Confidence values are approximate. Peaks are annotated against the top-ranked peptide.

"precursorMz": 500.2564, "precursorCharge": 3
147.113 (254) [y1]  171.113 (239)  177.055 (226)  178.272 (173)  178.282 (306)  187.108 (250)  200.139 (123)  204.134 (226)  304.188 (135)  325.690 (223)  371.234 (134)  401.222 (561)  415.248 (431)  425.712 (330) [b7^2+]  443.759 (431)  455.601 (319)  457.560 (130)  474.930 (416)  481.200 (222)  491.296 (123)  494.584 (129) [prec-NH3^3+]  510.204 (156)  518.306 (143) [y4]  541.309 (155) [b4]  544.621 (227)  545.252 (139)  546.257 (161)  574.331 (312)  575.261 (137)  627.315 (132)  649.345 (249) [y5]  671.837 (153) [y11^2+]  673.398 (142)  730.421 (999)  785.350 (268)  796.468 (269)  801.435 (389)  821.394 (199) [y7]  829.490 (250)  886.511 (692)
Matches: {"[Carbamyl]-IIRDHGDMTNRK": "leaning"}

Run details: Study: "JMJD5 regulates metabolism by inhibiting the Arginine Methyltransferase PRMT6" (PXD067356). Species listed for the study: Homo sapiens and Mus musculus. Sample details: genotype: JMJD5 catalytically dead mutant. enzyme=trypsin. Instrument: Orbitrap Fusion Lumos, HCD.